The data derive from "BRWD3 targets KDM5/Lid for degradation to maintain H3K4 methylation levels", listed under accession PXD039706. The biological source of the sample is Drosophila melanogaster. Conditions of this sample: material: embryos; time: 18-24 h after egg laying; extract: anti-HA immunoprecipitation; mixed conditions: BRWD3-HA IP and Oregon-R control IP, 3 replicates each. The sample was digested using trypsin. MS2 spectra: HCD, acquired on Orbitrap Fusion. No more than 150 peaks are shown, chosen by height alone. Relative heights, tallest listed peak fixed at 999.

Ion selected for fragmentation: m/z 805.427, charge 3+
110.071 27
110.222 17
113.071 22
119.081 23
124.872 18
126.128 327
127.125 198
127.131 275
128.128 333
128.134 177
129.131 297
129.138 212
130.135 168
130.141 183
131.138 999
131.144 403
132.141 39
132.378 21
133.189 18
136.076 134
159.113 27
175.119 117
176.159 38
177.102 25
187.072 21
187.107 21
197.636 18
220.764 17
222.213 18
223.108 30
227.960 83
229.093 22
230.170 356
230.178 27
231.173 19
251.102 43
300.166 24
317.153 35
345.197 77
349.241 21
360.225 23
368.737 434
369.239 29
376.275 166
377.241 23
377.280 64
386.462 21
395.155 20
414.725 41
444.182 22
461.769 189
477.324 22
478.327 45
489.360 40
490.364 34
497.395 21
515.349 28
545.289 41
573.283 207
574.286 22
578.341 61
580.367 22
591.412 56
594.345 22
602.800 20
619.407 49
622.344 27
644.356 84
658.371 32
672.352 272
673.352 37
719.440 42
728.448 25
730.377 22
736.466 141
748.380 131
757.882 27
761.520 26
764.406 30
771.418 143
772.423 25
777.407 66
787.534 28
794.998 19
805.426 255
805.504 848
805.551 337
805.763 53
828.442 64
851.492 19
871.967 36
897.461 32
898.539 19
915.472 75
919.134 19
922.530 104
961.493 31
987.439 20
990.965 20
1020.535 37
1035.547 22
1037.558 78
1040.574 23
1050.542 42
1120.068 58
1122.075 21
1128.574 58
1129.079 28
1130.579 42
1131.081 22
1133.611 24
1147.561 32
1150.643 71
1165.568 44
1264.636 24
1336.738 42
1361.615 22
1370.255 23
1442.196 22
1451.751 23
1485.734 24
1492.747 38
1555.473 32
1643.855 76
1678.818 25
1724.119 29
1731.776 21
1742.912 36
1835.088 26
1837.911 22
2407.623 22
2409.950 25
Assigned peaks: 175.119 y1 +R, 736.466 y4 +GFK(+229.16), 368.737 y4^2, 851.492 y5 +D, 922.530 y6 +A, 461.769 y6^2, 1037.558 y7 +D, 1150.643 y8 +L, 1336.738 y10 +SV, 1643.855 y13 +GSY, 1742.912 y14 +V, 871.967 y14^2, 1035.547 y18^2, 345.197 b1 +(+229.16)-D, 573.283 b4 +GGN, 672.352 b5 +V, 771.418 b6 +V, 828.442 b7 +G, 915.472 b8 +S, 1165.568 b10 +YS, 1264.636 b11 +V, 1492.747 b13 +LD, 1678.818 b15 +AD, 515.349 y2-NH3, 719.440 y4-NH3, 360.225 y4-NH3^2, 1020.535 y7-NH3, 1133.611 y8-NH3, 897.461 b8-H2O, 1147.561 b10-H2O, 545.289 a4, 644.356 a5, 805.426 precursor^3, 159.113 SV-CO internal, 187.072 DA internal, 187.107 SV internal, 223.108 SY-CO internal, 229.093 GGN internal, 251.102 SY internal, 395.155 GSYS internal, 136.076 immonium Y, 230.170 whole tag, 126.128 tag reporter, 127.125 tag reporter, 127.131 tag reporter, 128.128 tag reporter, 128.134 tag reporter, 129.131 tag reporter, 129.138 tag reporter, 130.135 tag reporter, 130.141 tag reporter, 131.138 tag reporter, 131.144 tag reporter, 132.141 tag reporter 13C, 231.173 whole tag 13C, 369.239 y4^2 13C, 574.286 b4 13C, 673.352 b5 13C, 772.423 b6 13C, 805.763 precursor^3 13C
Putative peptide: (+229.16)-DGGNVVGSYSVLDADGFK(+229.16)R (confidence 99%)
Mods: a TMT 6/10/11-plex tag on the N-terminus and a TMT 6/10/11-plex tag on K18 | Molecular formula: C100[13C]8H170N26[15N]2O34 | Monoisotopic mass: 2413.2643 Da | Matched intensity: 68% | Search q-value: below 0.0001 | Source protein: Cuticular protein 31A (Cpr31A, Q8IPD5) | Taxon: Drosophila melanogaster